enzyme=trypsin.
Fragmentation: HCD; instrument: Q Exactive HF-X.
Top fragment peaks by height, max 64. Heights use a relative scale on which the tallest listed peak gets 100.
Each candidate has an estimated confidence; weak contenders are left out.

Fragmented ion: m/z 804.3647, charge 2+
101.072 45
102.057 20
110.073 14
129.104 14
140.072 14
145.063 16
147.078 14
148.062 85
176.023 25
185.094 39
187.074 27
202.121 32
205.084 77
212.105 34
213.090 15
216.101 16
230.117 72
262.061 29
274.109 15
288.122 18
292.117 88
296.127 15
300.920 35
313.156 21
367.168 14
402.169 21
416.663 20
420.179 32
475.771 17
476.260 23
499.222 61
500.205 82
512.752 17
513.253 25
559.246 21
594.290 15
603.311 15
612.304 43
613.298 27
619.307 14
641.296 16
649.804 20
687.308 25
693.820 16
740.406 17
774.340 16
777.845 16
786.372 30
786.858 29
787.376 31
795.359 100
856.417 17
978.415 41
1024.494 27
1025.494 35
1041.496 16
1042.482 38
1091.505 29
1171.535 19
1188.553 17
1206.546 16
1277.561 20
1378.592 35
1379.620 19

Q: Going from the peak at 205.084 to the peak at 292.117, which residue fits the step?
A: The gap equals 87.033 and corresponds to serine (S), which has a residue mass of 87.032.

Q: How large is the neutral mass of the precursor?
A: 1606.715 Da, found by subtracting 1.00728 from the m/z and multiplying the difference by 2.

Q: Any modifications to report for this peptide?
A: Yes, it has deamidation on N10.

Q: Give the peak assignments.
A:
y1 +E 148.062
y2 +G 205.084
y3 +S 292.117
y4 +Q 420.179
y9 978.415
y10 +I 1091.505
y12 +AD 1277.561
b2 +QT 230.117
b11 1188.553
y2-H2O 187.074
y3-H2O 274.109
y4-H2O 402.169
b2-H2O 212.105
b2-NH3 213.090
b3-H2O 313.156
b5-H2O 499.222
b5-NH3 500.205
b6-H2O 612.304
b7-H2O 740.406
b8-NH3 856.417
b10-H2O 1041.496
b10-NH3 1042.482
b11-NH3 1171.535
b12-H2O^2+ 649.804
b13-NH3^2+ 693.820
a1 101.072
a2 202.121
precursor-H2O^2+ 795.359
internal SG 145.063
internal QS 216.101
internal TAD 288.122
E immonium 102.057

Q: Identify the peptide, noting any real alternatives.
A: QTTADIKDAN(deam)EQSGE
Certainty: fairly high

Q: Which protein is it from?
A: ABC transporter substrate-binding protein (KII88_04895, A0AB35FZ04, Leuconostoc gelidum), residues 428 to 442; the same sequence is also encoded elsewhere (other genes: 2).

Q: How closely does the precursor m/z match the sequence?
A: Theory gives m/z 804.3552; the error is then +11.8 ppm.

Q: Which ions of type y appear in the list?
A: y1, y2, y3, y4, y9, y10 and y12.